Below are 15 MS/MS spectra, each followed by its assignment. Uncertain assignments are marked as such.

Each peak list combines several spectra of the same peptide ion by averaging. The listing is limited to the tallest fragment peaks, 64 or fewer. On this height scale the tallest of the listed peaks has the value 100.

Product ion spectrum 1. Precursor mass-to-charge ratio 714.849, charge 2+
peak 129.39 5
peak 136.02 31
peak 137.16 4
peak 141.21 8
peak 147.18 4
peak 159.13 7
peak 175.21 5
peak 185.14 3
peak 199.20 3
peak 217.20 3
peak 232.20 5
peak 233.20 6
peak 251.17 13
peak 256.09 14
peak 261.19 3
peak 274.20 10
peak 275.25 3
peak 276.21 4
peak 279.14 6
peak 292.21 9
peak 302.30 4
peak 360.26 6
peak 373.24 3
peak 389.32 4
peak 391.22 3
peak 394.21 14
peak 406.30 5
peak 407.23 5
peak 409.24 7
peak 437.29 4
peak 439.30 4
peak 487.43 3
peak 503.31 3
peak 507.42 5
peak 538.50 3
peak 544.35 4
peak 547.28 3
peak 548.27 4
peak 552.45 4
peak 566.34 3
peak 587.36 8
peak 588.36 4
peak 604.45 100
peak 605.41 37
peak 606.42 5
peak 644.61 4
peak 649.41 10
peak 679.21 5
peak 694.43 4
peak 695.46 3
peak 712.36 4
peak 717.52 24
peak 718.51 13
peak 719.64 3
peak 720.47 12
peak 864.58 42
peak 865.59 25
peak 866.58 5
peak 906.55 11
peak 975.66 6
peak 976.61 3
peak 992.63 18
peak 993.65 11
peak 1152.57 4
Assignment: GTDYQFIPFGAGR (99%)
PTMs: none | Matched intensity: 68% | Backbone bonds with an ion: 10 of 12 | Order taken from the database: G1-T2, G10-A11
What each peak is: 604.45 [y6+], 864.58 [y8+], 605.41 [y6+ M+1], 136.02 [imm Y], 865.59 [y8+ M+1], 717.52 [y7+], 992.63 [y9+], 256.09 [b3-H2O+], 718.51 [y7+ M+1], 993.65 [y9+ M+1], 274.20 [b3+], 587.36 [y6-NH3+], 141.21 [b2-H2O+], 409.24 [a4+], 159.13 [b2+], 975.66 [y9-NH3+], 360.26 [y4+], 175.21 [y1+], 507.42 [y5+], 232.20 [y2+], 694.43 [b6-H2O+], 437.29 [b4+], 712.36 [b6+], 548.27 [b5-NH3+], 588.36 [y6-NH3+ M+1], 547.28 [b5-H2O+], 976.61 [y9-NH3+ M+1]

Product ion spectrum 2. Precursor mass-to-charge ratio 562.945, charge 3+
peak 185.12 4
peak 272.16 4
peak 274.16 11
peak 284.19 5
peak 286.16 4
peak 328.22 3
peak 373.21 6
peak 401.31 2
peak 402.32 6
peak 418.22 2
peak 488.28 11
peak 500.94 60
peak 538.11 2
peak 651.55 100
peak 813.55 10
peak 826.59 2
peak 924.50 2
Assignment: GGGVDWDAVIDAEARR (60%)
What each peak is: 651.55 [y11++], 500.94 [y9++], 813.55 [y7-NH3+], 402.32 [y3+]

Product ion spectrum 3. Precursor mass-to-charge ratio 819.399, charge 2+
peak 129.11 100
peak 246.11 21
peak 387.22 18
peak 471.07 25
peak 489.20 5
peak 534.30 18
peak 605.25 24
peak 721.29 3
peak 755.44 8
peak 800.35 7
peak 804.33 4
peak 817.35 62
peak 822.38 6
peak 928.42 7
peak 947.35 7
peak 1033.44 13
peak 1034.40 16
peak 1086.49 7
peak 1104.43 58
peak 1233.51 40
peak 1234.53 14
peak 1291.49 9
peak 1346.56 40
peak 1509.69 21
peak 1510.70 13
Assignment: KYLEGTEPDEETVK (99%)
PTMs: none | Matched intensity: 89% | Backbone bonds with an ion: 8 of 13 | Order taken from the database: G5-E7, P8-D9, V13-K14
What each peak is: 129.11 [y1-H2O+], 817.35 [y7+], 1104.43 [y10+], 1233.51 [y11+], 1346.56 [y12+], 605.25 [y5+], 1509.69 [y13+], 246.11 [y2+], 534.30 [b4+], 387.22 [b3-H2O+], 1234.53 [y11+ M+1], 1510.70 [y13+ M+1], 1033.44 [b9+], 1291.49 [b11+], 755.44 [y13++], 800.35 [y7-NH3+], 928.42 [y8-H2O+], 1086.49 [y10-H2O+], 804.33 [b7-NH3+]

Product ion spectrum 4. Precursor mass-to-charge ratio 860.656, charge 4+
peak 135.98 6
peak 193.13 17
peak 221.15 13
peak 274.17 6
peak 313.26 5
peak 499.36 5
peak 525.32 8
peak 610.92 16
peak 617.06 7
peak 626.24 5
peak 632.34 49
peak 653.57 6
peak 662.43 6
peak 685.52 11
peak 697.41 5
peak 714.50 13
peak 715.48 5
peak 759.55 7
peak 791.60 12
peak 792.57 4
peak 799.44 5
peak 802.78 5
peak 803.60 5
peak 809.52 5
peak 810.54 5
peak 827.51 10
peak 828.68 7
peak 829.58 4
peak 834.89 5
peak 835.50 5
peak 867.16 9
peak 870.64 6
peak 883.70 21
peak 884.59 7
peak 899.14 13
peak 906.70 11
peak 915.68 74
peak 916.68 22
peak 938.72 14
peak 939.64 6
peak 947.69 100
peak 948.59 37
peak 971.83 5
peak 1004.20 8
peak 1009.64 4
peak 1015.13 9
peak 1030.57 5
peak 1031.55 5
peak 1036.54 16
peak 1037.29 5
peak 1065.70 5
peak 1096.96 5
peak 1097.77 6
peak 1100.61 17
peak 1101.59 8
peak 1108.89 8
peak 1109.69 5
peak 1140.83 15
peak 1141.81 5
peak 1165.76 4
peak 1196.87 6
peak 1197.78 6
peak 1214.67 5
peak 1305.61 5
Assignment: GYIPSVTNSQISGEIPGASPDHHM[Oxidation]M[Oxidation]SPTGNIGR (90%)
PTMs: oxidation on M24 and oxidation on M25 | Matched intensity: 39% | Backbone bonds with an ion: 8 of 32 | Order taken from the database: G1-Y2, I3-I11, S12-I15, A18-S19, P20-D21, H22-S26, P27-R33
What each peak is: 947.69 [y18++], 632.34 [y18+++], 193.13 [a2+], 1140.83 [y22++], 938.72 [y18-H2O++], 221.15 [b2+], 714.50 [y7+], 899.14 [y17++], 791.60 [y14++], 685.52 [y12++], 1004.20 [y19++ or y29+++], 870.64 [y16++], 715.48 [y7+ M+1], 499.36 [y5-NH3+], 1214.67 [y11-H2O+], 697.41 [y7-NH3+]

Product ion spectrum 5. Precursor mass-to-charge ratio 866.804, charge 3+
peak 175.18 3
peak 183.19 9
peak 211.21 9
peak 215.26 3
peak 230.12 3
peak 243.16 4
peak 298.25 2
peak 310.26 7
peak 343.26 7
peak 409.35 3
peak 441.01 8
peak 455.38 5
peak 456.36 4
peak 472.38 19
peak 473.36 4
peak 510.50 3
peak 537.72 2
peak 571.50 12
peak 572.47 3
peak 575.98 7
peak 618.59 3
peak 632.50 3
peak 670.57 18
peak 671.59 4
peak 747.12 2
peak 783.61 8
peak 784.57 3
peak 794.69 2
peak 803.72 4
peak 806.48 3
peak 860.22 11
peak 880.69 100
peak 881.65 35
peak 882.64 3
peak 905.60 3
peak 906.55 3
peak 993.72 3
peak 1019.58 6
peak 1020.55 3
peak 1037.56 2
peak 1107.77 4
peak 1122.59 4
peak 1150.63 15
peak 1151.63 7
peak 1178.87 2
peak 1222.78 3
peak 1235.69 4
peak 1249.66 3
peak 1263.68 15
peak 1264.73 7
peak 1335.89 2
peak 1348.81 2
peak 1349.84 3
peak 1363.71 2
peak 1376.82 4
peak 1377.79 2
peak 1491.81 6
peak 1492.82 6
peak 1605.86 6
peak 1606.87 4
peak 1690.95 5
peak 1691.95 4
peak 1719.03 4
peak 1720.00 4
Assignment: IEDEYRVNMILDNLPLVVPVTR (99%)
PTMs: none | Matched intensity: 81% | Backbone bonds with an ion: 15 of 21 | Order taken from the database: I1-E2, D3-R6, P19-T21
What each peak is: 880.69 [y8+], 881.65 [y8+ M+1], 472.38 [y4+], 670.57 [y6+], 1263.68 [b10+], 1150.63 [b9+], 571.50 [y5+], 860.22 [b14++], 783.61 [y7+], 441.01 [y8++], 1264.73 [b10+ M+1], 1151.63 [b9+ M+1], 575.98 [b9++], 1605.86 [b13+], 1491.81 [b12+], 1019.58 [b8+], 1492.82 [b12+ M+1], 455.38 [y4-NH3+], 671.59 [y6+ M+1], 1235.69 [a10+], 1719.03 [b14+], 1720.00 [b14+ M+1], 473.36 [y4+ M+1], 1606.87 [b13+ M+1], 1376.82 [b11+], 1107.77 [y10+], 803.72 [b13++], 1122.59 [a9+], 243.16 [b2+], 215.26 [a2+], 510.50 [b8++], 1222.78 [y11+], 993.72 [y9+], 175.18 [y1+], 572.47 [y5+ M+1], 784.57 [y7+ M+1], 1020.55 [b8+ M+1], 905.60 [b7+], 806.48 [b6+], 1178.87 [y20++], 1377.79 [b11+ M+1], 1335.89 [y12+]

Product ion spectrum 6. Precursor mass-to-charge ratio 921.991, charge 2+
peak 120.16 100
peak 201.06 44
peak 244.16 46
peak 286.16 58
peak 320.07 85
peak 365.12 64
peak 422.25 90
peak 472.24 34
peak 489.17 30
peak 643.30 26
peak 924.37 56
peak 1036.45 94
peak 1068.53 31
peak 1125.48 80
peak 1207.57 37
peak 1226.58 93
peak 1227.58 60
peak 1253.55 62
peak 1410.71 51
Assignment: FTALLATGNYNGVVGFAK (90%)
PTMs: none | Matched intensity: 52% | Backbone bonds with an ion: 7 of 17 | Order taken from the database: F1-A3, L5-A6, N9-V14, F16-K18
What each peak is: 1226.58 [y12+], 422.25 [y4+], 320.07 [b3+], 1125.48 [y11+], 365.12 [y3+], 1227.58 [y12+ M+1], 1410.71 [y14+], 201.06 [y2-NH3+], 1068.53 [y10+]

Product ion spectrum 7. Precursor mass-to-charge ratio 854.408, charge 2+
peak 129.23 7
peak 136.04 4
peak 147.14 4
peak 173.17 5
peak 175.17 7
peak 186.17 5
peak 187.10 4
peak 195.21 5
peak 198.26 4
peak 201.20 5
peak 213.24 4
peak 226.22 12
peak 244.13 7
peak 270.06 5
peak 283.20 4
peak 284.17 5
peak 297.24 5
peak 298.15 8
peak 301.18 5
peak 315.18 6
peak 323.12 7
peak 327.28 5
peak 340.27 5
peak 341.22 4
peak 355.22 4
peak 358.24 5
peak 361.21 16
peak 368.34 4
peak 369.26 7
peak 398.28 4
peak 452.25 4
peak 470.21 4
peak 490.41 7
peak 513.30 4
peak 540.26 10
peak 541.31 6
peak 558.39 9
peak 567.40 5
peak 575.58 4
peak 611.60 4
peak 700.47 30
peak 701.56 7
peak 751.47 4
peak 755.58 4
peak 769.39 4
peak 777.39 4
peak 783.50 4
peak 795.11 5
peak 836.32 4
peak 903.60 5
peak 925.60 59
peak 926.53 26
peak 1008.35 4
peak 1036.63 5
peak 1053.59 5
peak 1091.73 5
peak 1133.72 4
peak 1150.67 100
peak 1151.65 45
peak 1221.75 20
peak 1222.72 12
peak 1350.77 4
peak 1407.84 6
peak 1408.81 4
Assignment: GDQGEAPQPQPLEWR (99%)
PTMs: none | Matched intensity: 69% | Backbone bonds with an ion: 11 of 14 | Order taken from the database: G1-D2, P9-Q10, P11-L12
What each peak is: 1150.67 [y9+], 925.60 [y7+], 1151.65 [y9+ M+1], 700.47 [y5+], 926.53 [y7+ M+1], 1221.75 [y10+], 361.21 [y2+], 1222.72 [y10+ M+1], 540.26 [b6-H2O+], 558.39 [b6+], 175.17 [y1+], 490.41 [y3+], 701.56 [y5+ M+1], 1407.84 [y12+], 284.17 [b3-NH3+], 1053.59 [y8+], 358.24 [b4+], 340.27 [b4-H2O+], 173.17 [b2+], 301.18 [b3+], 1036.63 [y8-NH3+], 783.50 [b8+], 1133.72 [y9-NH3+], 470.21 [b5-NH3+], 611.60 [y10++], 1408.81 [y12+ M+1], 283.20 [b3-H2O+], 1350.77 [y11+]

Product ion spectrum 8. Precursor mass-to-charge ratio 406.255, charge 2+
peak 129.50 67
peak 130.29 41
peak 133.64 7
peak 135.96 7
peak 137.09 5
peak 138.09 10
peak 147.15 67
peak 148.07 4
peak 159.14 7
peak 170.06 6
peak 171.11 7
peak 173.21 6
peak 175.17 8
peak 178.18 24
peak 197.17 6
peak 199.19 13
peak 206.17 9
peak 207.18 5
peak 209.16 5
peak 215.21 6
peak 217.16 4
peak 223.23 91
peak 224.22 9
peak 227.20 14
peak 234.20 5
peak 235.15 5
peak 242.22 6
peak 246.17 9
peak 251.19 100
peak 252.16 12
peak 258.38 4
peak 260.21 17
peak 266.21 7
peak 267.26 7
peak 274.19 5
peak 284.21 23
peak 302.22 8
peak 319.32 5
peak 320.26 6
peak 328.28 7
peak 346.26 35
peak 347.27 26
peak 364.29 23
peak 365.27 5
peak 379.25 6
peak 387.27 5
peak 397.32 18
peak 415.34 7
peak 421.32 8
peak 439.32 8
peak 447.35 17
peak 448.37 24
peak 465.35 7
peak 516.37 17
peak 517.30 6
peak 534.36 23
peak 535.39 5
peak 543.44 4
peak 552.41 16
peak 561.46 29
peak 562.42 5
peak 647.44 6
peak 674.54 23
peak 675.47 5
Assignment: HLITSLK (99%)
PTMs: none | Matched intensity: 56% | Backbone bonds with an ion: 6 of 6 | Order taken from the database: none
What each peak is: 251.19 [b2+], 223.23 [a2+], 147.15 [y1+], 346.26 [b3-H2O+], 561.46 [y5+], 347.27 [y3+], 448.37 [y4+], 534.36 [b5-H2O+], 674.54 [y6+], 364.29 [b3+], 397.32 [precursor-H2O++], 260.21 [y2+], 447.35 [b4-H2O+], 552.41 [b5+], 465.35 [b4+], 647.44 [b6-H2O+], 242.22 [y2-H2O+], 562.42 [y5+ M+1], 365.27 [b3+ M+1], 535.39 [b5-H2O+ M+1], 675.47 [y6+ M+1], 543.44 [y5-H2O+]

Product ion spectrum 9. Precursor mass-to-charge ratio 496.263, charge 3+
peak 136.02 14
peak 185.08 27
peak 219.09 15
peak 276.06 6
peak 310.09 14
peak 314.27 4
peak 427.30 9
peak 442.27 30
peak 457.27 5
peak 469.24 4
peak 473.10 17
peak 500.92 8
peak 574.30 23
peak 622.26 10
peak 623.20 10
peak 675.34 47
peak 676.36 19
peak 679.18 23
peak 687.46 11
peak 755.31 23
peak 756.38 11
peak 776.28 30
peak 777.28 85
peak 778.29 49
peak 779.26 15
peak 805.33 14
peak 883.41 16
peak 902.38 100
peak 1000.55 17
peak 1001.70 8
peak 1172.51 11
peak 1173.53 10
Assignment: ISNGDVPETIEGKK (90%)
PTMs: none | Matched intensity: 31% | Backbone bonds with an ion: 5 of 13 | Order taken from the database: S2-N3, G4-D5, V6-E8, I10-K14
What each peak is: 675.34 [y6+], 442.27 [y8-H2O++], 574.30 [y5+], 676.36 [y6+ M+1], 1000.55 [y9+], 883.41 [y8-H2O+], 687.46 [y13++], 1172.51 [y11+], 1173.53 [y11+ M+1], 500.92 [y9++], 1001.70 [y9+ M+1], 457.27 [b9++], 469.24 [b5-H2O+], 314.27 [y3-H2O+]

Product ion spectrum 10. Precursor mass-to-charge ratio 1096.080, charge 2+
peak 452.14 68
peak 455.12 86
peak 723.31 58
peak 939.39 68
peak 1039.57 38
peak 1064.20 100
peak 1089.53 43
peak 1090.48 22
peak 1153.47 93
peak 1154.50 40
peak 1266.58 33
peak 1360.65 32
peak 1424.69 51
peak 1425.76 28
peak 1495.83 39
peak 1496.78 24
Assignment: IKPDLEAGTITITDTGIGM[Oxidation]TK (90%)
PTMs: oxidation on M19 | Matched intensity: 66% | Backbone bonds with an ion: 8 of 20 | Order taken from the database: K2-E6, G8-T9, T11-I12, T13-D14, T15-I17, G18-K21
What each peak is: 1153.47 [y11+], 939.39 [y9+], 452.14 [y4+], 723.31 [y7+], 1424.69 [y14+], 1154.50 [y11+ M+1], 1495.83 [y15+], 1039.57 [y20++], 1266.58 [y12+], 1425.76 [y14+ M+1], 1496.78 [y15+ M+1]

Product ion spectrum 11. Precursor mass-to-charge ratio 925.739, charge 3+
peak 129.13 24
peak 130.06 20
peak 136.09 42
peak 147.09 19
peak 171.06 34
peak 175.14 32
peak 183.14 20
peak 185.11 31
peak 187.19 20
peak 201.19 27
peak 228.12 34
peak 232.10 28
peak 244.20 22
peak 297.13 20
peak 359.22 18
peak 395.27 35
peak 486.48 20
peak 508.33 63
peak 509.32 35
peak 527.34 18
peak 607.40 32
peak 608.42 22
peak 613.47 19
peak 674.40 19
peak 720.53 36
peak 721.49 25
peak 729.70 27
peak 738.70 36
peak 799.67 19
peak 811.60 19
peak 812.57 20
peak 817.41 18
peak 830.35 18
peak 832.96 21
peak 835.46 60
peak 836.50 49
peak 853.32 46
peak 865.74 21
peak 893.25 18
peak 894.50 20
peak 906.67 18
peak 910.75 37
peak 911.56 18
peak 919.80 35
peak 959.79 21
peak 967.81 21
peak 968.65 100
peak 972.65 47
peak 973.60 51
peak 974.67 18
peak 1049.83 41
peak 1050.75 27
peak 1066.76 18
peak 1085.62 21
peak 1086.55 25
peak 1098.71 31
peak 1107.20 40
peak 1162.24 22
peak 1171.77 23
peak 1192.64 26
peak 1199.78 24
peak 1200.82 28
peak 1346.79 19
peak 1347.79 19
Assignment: GSTSTENYDDNDEFN[Deamidated]LHDLVLYGR (85%); or GSTSTENYDDN[Deamidated]DEFNLHDLVLYGR (15%)
Positional isomers that this scan does not fully resolve.
PTMs: deamidation on N15 | Matched intensity: 48% | Backbone bonds with an ion: 17 of 23 | Order taken from the database: G1-T5, N11-E13
What each peak is (first sequence): 968.65 [y16++], 508.33 [y4+], 835.46 [y7+], 972.65 [y8+], 853.32 [y14++], 136.09 [imm Y], 1049.83 [y17++], 1107.20 [y18++], 910.75 [y15++], 738.70 [y18+++ or y12++], 720.53 [y6+], 395.27 [y3+], 919.80 [precursor-H2O+++], 228.12 [b3-H2O+], 607.40 [y5+], 175.14 [y1+], 232.10 [y2+], 1200.82 [y10+], 1171.77 [y19++], 1085.62 [y9+], 1347.79 [y11+], 674.40 [y11++], 817.41 [y7-H2O+]

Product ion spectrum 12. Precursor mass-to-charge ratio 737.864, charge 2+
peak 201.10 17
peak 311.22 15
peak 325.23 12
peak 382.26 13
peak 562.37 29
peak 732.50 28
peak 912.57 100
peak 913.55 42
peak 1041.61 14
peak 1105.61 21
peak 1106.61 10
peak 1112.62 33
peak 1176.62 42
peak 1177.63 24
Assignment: GAAVAEPM[Oxidation]GLTDAQK (90%)
PTMs: oxidation on M8 | Matched intensity: 39% | Backbone bonds with an ion: 4 of 14 | Order taken from the database: G1-V4, E6-M8, G9-L10, T11-K15
What each peak is: 1176.62 [y11+], 562.37 [y5+], 732.50 [y7+], 1177.63 [y11+ M+1], 1105.61 [y10+], 1106.61 [y10+ M+1]

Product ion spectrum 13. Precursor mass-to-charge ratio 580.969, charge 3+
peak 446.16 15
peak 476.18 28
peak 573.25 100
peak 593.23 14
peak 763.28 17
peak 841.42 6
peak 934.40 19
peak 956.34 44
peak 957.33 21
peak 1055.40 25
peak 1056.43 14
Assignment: KPSGVADDADVLPPGFR (90%)
PTMs: none | Matched intensity: 78% | Backbone bonds with an ion: 5 of 16 | Order taken from the database: K1-A9, P14-R17
What each peak is: 573.25 [y5+], 956.34 [b10+], 476.18 [y4+], 1055.40 [b11+], 957.33 [b10+ M+1], 1056.43 [b11+ M+1], 841.42 [b9+]

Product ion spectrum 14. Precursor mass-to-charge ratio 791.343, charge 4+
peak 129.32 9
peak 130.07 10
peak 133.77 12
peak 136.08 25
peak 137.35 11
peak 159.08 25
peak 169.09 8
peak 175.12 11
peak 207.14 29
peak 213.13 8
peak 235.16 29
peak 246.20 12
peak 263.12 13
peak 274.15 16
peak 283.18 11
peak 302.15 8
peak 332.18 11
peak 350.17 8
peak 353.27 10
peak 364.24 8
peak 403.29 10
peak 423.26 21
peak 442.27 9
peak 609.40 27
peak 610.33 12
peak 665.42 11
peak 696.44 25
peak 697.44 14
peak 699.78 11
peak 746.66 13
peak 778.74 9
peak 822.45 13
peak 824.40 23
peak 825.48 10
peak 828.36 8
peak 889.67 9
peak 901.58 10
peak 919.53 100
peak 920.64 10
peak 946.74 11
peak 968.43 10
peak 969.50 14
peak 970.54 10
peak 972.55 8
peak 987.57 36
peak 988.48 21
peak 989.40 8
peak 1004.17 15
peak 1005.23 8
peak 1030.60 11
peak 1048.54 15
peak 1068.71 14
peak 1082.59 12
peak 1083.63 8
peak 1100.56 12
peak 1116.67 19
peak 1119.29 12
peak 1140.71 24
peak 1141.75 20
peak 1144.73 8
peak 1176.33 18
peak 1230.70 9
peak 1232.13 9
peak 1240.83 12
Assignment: FSFDWENTEDTSRDM[Oxidation]NALYQSPHEAR (99%)
PTMs: oxidation on M15 | Matched intensity: 45% | Backbone bonds with an ion: 14 of 25 | Order taken from the database: F1-S2, F3-W5, T11-A17, P22-E24
What each peak is: 987.57 [y8+], 235.16 [b2+], 207.14 [a2+], 609.40 [y5+], 696.44 [y6+], 159.08 [imm W], 136.08 [imm Y], 824.40 [y7+], 988.48 [y8+ M+1], 1176.33 [y20++], 1004.17 [y17++], 697.44 [y6+ M+1], 969.50 [y8-H2O+], 1068.71 [y18++], 746.66 [y19+++], 246.20 [y2+], 1240.83 [y21++], 1082.59 [y9-H2O+], 610.33 [y5+ M+1], 1100.56 [y9+], 1119.29 [y19++], 946.74 [y16++], 175.12 [y1+], 825.48 [y7+ M+1], 364.24 [b3-H2O+]

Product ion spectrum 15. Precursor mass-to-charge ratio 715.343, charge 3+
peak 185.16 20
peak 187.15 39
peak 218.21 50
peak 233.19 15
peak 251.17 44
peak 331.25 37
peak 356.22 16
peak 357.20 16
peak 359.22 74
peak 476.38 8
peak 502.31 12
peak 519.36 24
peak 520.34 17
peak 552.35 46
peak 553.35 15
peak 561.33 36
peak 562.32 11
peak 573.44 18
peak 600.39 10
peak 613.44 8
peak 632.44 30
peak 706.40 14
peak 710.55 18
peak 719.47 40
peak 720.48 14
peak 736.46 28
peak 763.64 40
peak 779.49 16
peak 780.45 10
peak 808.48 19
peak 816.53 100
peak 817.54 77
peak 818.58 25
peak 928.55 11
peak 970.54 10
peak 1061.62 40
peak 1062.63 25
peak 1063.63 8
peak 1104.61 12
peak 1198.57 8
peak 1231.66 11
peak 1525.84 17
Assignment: IHDWPSLSM[Oxidation]DENLQMIAK (90%)
PTMs: oxidation on M9 | Matched intensity: 40% | Backbone bonds with an ion: 8 of 17 | Order taken from the database: I1-H2, D3-W4, P5-S6, L7-M9, N12-M15, A17-K18
What each peak is: 817.54 [y7+], 218.21 [y2+], 552.35 [b4+], 251.17 [b2+], 1061.62 [y9+], 331.25 [y3+], 736.46 [b6+], 818.58 [y7+ M+1], 1062.63 [y9+ M+1], 573.44 [y5-NH3+], 553.35 [b4+ M+1], 233.19 [b2-H2O+], 928.55 [y8-H2O+], 1198.57 [b10+]

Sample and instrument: The biological source of the sample is Zea mays. MS2 fragmentation method: HCD. Fragment masses are of low resolution, good to about 0.5 m/z.